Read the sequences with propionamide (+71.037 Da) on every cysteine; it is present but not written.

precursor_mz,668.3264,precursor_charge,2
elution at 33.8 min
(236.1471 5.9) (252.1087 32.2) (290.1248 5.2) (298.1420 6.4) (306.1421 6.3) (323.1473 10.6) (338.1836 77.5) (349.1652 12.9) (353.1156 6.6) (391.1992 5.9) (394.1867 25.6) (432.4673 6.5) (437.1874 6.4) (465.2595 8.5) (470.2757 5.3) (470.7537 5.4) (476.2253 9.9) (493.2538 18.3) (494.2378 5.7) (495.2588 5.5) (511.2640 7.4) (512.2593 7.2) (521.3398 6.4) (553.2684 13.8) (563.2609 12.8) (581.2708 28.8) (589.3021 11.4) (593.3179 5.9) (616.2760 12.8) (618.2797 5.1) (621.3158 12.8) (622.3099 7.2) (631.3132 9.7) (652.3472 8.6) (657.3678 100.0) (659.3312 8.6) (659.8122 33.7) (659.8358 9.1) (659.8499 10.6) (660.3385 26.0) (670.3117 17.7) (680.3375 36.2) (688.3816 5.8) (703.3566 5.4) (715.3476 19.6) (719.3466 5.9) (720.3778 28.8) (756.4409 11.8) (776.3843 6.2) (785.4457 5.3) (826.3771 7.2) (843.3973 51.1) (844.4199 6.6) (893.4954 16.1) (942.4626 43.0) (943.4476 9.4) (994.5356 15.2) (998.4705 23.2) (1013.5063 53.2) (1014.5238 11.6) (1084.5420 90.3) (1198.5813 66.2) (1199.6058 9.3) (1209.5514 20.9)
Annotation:
* 338.18 = y2 +YR
* 616.28 = y4 +YD
* 715.35 = y5 +V
* 843.40 = y6 +Q
* 942.46 = y7 +V
* 1013.51 = y8 +A
* 1084.54 = y9 +A
* 1198.58 = y10 +N
* 252.11 = b2 +HN
* 323.15 = b3 +A
* 394.19 = b4 +A
* 493.25 = b5 +V
* 621.32 = b6 +Q
* 720.38 = b7 +V
* 998.47 = b9 +YD
* 581.27 = b10 2+ +Y
* 349.17 = y5-H2O 2+
* 826.38 = y6-NH3
* 476.23 = b5-NH3
* 703.36 = b7-NH3
* 465.26 = a5
* 593.32 = a6
* 659.33 = precursor-H2O 2+
* 659.81 = precursor-NH3 2+
* 391.20 = int. QVY
* 659.84 = precursor-H2O 2+ M+1
Ranked matches:
  HNAAVQVYDYR (prob. 99%)
Theoretical neutral mass: 1334.6367 Da
Explained intensity: 60%
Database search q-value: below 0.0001
From protein: Major vault protein (MVP, Q14764)
Position in protein: 464-474
Taxon: Homo sapiens
Measured neutral mass: 1334.638 Da

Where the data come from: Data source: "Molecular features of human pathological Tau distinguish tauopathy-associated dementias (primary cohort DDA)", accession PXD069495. The sample was taken from Homo sapiens. Recorded for this sample: material: cerebral cortex; clinical group: chronic traumatic encephalopathy; extract: sarkosyl-insoluble fraction. The peptides come from proteins digested with trypsin. MS instrument: timsTOF Pro.